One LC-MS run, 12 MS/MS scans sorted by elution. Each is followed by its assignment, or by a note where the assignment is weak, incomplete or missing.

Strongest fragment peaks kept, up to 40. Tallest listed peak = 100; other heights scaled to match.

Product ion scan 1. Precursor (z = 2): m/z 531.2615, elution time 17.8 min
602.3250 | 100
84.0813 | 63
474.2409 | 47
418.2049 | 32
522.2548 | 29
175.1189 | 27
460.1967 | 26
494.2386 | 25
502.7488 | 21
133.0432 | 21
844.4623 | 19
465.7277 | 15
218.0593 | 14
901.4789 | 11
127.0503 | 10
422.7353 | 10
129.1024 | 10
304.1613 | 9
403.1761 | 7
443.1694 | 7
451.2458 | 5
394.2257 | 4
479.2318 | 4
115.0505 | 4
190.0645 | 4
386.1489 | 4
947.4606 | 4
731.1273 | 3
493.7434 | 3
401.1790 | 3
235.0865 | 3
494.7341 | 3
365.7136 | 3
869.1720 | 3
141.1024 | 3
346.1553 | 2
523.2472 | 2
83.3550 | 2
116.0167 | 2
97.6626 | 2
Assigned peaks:
175.1189,y1 +R
304.1613,y2 +E
418.2049,y3 +N
602.3250,y5 +AL
844.4623,y6 +K[GG]
422.7353,y6²⁺
901.4789,y7 +G
451.2458,y7²⁺
218.0593,b2 +C[Carbamidomethyl]G
460.1967,b3 +K[GG]
401.1790,y3-NH3
443.1694,b3-NH3
133.0432,a1
190.0645,a2
522.2548,p-H2O²⁺
Best hit: C[Carbamidomethyl]GK[GG]ALNER
Confidence: 99%
Bonds covered: 6 of 7

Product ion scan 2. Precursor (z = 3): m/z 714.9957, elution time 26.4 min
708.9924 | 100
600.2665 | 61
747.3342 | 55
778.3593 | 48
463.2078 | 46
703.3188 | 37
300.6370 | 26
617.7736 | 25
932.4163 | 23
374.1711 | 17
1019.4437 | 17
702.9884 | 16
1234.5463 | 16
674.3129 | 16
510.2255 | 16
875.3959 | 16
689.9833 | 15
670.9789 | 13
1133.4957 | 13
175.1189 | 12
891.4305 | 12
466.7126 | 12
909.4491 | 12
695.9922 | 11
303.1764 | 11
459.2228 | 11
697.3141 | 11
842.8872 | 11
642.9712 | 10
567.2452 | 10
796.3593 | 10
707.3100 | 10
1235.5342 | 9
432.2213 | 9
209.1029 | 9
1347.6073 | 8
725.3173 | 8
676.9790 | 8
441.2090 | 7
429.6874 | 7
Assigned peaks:
175.1189,y1 +R
303.1764,y2 +Q
463.2078,y3 +C[Carbamidomethyl]
600.2665,y4 +H
300.6370,y4²⁺
747.3342,y5 +F
374.1711,y5²⁺
875.3959,y6 +Q
932.4163,y7 +G
466.7126,y7²⁺
1019.4437,y8 +S
510.2255,y8²⁺
1133.4957,y9 +N
567.2452,y9²⁺
1234.5463,y10 +T
617.7736,y10²⁺
1347.6073,y11 +I
674.3129,y11²⁺
778.3593,y13²⁺ +HA
842.8872,y14²⁺ +E
642.9712,y15³⁺ +K[GG]
459.2228,b3 +ESK[GG]
725.3173,b5 +EH
796.3593,b6 +A
909.4491,b7 +I
429.6874,y6-NH3²⁺
441.2090,b3-H2O
707.3100,b5-H2O
891.4305,b7-H2O
708.9924,p-H2O³⁺
209.1029,HA internal
Best hit: ESK[GG]EHAITNSGQFHC[Carbamidomethyl]QR
Confidence: 99%
Bonds covered: 15 of 16

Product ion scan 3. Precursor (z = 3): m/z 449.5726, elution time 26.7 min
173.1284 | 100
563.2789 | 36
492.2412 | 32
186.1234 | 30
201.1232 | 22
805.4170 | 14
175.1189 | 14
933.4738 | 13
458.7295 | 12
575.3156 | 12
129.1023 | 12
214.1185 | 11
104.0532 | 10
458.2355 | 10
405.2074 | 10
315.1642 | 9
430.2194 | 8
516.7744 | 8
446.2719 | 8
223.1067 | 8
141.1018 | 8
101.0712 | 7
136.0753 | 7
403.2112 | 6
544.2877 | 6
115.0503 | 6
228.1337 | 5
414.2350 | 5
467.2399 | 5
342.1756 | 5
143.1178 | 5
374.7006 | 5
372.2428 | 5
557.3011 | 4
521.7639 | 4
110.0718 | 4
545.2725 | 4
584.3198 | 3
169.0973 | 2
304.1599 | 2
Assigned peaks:
175.1189,y1 +R
304.1599,y2 +E
405.2074,y3 +T
492.2412,y4 +S
563.2789,y5 +A
805.4170,y6 +K[GG]
403.2112,y6²⁺
933.4738,y7 +Q
467.2399,y7²⁺
516.7744,y8²⁺ +V
201.1232,b2 +SL
315.1642,b3 +N
414.2350,b4 +V
545.2725,y5-H2O
458.2355,y7-H2O²⁺
458.7295,y7-NH3²⁺
173.1284,a2
186.1234,NV-CO internal
214.1185,NV internal
228.1337,LN internal
342.1756,NVQ internal
101.0712,imm. Q
Best hit: SLNVQK[GG]ASTER
Confidence: 99%
Bonds covered: 9 of 10

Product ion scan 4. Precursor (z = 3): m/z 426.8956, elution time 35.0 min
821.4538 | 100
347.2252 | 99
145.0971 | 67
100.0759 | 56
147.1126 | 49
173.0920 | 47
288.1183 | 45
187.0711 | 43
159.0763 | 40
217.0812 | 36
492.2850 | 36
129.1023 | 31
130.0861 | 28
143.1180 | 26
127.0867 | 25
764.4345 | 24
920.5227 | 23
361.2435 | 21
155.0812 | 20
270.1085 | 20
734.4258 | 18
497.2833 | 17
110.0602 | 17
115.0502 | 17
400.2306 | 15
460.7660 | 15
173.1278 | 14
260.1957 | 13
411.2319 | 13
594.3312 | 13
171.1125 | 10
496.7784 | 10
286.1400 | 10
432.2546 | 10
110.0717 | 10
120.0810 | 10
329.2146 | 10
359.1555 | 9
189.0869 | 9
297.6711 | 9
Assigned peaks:
147.1126,y1 +K
260.1957,y2 +I
361.2435,y3 +T
492.2850,y4 +M
734.4258,y5 +K[GG]
821.4538,y6 +S
411.2319,y6²⁺
920.5227,y7 +V
460.7660,y7²⁺
173.0920,b2 +AT
288.1183,b3 +D
359.1555,b4 +A
129.1023,y1-H2O
130.0861,y1-NH3
155.0812,b2-H2O
270.1085,b3-H2O
145.0971,a2
143.1180,AV-CO internal
159.0763,DA-CO internal
171.1125,AV internal
187.0711,DA internal
189.0869,TD-CO internal
217.0812,TD internal
286.1400,DAV internal
Best hit: ATDAVSK[GG]MTIK
Confidence: 99%
Bonds covered: 9 of 10

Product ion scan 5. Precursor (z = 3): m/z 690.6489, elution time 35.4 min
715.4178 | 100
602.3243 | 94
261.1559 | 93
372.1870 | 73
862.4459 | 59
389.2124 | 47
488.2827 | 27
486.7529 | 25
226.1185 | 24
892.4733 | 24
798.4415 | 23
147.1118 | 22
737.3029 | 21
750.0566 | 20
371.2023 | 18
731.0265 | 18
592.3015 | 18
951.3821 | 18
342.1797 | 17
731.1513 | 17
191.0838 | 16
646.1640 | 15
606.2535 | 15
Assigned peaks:
147.1118,y1 +K
261.1559,y2 +N
389.2124,y3 +Q
488.2827,y4 +V
602.3243,y5 +N
715.4178,y6 +L
862.4459,y7 +M[Oxidation]
737.3029,b5
951.3821,b7 +VD
371.2023,y3-H2O
372.1870,y3-NH3
798.4415,y7-CH4SO
342.1797,NVQ internal
Best hit: M[Oxidation]SMK[GG]EVDEQM[Oxidation]LNVQNK
Confidence: 70%
Lower-ranked matches: MSM[Oxidation]K[GG]EVDEQM[Oxidation]LNVQNK (30%)
The site of the modification is ambiguous.

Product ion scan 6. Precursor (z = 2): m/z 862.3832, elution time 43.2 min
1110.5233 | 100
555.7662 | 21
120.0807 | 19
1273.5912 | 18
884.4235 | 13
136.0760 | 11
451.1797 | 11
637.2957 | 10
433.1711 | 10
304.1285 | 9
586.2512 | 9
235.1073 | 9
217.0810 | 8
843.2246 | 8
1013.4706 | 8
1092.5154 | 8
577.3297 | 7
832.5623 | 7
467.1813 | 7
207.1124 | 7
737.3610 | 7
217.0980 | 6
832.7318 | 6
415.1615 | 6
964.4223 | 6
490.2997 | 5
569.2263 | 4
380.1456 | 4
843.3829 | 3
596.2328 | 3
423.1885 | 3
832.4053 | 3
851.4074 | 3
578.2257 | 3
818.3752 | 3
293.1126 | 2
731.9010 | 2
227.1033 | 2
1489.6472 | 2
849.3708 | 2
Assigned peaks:
490.2997,y3 +K[GG]TK
577.3297,y4 +S
737.3610,y5 +C[Carbamidomethyl]
884.4235,y6 +F
1013.4706,y7 +E
1110.5233,y8 +P
555.7662,y8²⁺
1273.5912,y9 +Y
637.2957,y9²⁺
1489.6472,y11 +SE
235.1073,b2 +FS
451.1797,b4 +SE
1092.5154,y8-H2O
217.0980,b2-H2O
304.1285,b3-H2O
433.1711,b4-H2O
596.2328,b5-H2O
207.1124,a2
423.1885,a4
217.0810,SE internal
227.1033,PE internal
293.1126,EY internal
380.1456,SEY internal
120.0807,imm. F
136.0760,imm. Y
Best hit: FSSEYPEFC[Carbamidomethyl]SK[GG]TK
Confidence: 95%
Bonds covered: 8 of 12

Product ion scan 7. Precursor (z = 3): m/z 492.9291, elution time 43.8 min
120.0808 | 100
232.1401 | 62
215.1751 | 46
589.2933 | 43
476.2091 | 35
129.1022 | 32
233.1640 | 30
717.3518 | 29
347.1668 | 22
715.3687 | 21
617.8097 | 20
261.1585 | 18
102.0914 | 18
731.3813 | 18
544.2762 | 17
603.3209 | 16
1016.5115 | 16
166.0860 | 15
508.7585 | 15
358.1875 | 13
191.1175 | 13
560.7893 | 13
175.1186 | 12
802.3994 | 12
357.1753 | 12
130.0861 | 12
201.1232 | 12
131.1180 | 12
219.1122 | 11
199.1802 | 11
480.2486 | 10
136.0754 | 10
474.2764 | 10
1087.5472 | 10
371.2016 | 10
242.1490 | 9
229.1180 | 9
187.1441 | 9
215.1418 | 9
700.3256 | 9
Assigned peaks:
715.3687,y5
358.1875,y5²⁺
802.3994,y6 +S
215.1418,b2 +IT
129.1022,y1-H2O
130.0861,y1-NH3
187.1441,a2
120.0808,imm. F
Best hit: ITAEIFSPNDK[GG]K
Confidence: 80%
Lower-ranked matches: ITAEIFSPNDKK[GG] (5%)
The site of the modification is ambiguous.

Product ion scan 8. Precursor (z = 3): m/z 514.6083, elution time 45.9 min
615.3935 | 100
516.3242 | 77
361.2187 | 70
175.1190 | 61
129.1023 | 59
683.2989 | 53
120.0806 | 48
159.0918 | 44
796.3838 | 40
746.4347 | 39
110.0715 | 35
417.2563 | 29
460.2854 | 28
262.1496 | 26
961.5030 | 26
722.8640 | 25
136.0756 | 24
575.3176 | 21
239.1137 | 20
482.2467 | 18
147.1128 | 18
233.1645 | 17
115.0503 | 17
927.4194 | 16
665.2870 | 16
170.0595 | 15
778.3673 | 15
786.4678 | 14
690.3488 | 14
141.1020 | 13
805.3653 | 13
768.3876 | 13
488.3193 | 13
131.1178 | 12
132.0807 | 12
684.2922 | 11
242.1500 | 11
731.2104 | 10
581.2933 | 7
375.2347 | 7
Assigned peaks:
175.1190,y1 +R
417.2563,y2 +K[GG]
516.3242,y3 +V
615.3935,y4 +V
746.4347,y5 +M
239.1137,b2 +TH
683.2989,b6
796.3838,b7 +L
927.4194,b8 +M
665.2870,b6-H2O
778.3673,b7-H2O
768.3876,a7
110.0715,imm. H
Best hit: THTDLDLMVVK[GG]R
Confidence: 99%
Bonds covered: 7 of 11

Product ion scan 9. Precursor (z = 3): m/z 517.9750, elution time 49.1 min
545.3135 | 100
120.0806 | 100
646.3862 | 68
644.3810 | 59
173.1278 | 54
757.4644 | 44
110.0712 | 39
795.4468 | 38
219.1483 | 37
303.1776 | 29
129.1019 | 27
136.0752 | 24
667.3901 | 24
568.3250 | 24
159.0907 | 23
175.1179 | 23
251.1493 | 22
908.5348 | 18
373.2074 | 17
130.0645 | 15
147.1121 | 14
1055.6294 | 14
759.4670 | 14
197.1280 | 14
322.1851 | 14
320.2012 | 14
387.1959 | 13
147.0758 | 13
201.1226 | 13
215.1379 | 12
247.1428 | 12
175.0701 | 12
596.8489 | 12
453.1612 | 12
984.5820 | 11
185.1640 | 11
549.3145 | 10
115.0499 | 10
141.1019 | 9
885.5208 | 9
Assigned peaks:
175.1179,y1 +R
303.1776,y2 +Q
545.3135,y3 +K[GG]
644.3810,y4 +V
757.4644,y5 +L
885.5208,y6 +Q
984.5820,y7 +V
1055.6294,y8 +A
596.8489,y9²⁺ +H
247.1428,b2 +FV
568.3250,b5 +LHA
667.3901,b6 +V
795.4468,b7 +Q
908.5348,b8 +L
219.1483,a2
251.1493,LH internal
322.1851,LHA internal
110.0712,imm. H
120.0806,imm. F
Best hit: FVLHAVQLVK[GG]QR
Confidence: 99%
Bonds covered: 10 of 11

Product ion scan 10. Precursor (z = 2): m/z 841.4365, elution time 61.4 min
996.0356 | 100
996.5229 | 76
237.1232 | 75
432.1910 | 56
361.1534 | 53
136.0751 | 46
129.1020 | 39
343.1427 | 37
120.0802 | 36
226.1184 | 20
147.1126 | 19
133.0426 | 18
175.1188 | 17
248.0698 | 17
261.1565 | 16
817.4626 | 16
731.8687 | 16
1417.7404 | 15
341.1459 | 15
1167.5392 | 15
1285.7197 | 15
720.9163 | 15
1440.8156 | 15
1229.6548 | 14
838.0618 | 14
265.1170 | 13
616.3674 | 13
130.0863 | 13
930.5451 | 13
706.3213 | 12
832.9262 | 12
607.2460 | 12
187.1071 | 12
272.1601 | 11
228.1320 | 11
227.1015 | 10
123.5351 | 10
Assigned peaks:
147.1126,y1 +K
261.1565,y2 +N
616.3674,y5 +ELL
1229.6548,y9
1417.7404,y11 +ST
265.1170,b2 +TY
129.1020,y1-H2O
130.0863,y1-NH3
237.1232,a2
832.9262,p-NH3²⁺
136.0751,imm. Y
Best hit: TYSTEELK[GG]ELLNK
Confidence: 90%
Bonds covered: 5 of 12

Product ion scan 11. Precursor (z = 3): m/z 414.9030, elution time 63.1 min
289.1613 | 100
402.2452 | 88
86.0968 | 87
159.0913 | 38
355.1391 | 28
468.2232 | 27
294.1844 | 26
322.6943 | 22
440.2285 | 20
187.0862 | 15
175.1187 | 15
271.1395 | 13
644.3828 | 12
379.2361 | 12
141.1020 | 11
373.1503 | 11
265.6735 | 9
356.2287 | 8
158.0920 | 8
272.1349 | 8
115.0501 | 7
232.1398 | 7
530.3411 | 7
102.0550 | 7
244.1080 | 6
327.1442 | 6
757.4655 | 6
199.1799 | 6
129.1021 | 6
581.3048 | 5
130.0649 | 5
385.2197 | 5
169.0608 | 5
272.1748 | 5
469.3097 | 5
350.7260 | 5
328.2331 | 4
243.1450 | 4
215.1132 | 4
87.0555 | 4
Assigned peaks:
175.1187,y1 +R
232.1398,y2 +G
289.1613,y3 +G
402.2452,y4 +L
644.3828,y5 +K[GG]
322.6943,y5²⁺
757.4655,y6 +L
379.2361,y6²⁺
373.1503,b3 +EGW
158.0920,y1-NH3
215.1132,y2-NH3
272.1349,y3-NH3
385.2197,y4-NH3
169.0608,b2-H2O
355.1391,b3-H2O
468.2232,b4-H2O
581.3048,b5-H2O
102.0550,a1
87.0555,GG-CO internal
115.0501,GG internal
244.1080,GW internal
328.2331,LK[GG]-CO internal
356.2287,LK[GG] internal
469.3097,LLK[GG] internal
86.0968,imm. L/I
159.0913,imm. W
Best hit: EGWLLK[GG]LGGR
Confidence: 99%
Bonds covered: 7 of 9

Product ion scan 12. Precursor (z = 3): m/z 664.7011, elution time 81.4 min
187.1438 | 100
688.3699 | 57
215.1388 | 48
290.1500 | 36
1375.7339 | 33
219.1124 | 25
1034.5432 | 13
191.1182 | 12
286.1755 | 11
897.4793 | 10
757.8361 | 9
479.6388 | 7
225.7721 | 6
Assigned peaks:
897.4793,y7
1034.5432,y8 +H
1375.7339,y11 +PMI
688.3699,y11²⁺
215.1388,b2 +TL
286.1755,b3 +A
187.1438,a2
191.1182,AF-CO internal
219.1124,AF internal
290.1500,AFA internal
Best hit: TLAFAIPMIHSVLQWHK
Confidence: 90%
Bonds covered: 5 of 16

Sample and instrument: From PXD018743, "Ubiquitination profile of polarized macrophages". The biological source of the sample is Mus musculus. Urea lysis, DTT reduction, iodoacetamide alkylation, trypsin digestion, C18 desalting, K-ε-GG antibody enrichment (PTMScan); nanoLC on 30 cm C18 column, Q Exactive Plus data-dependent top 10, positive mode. Recorded for this sample: material: macrophages; treatment: vehicle (PBS); extract: K-ε-GG ubiquitin remnant peptide enrichment. Digestion enzyme: trypsin. The data were collected using HCD fragmentation.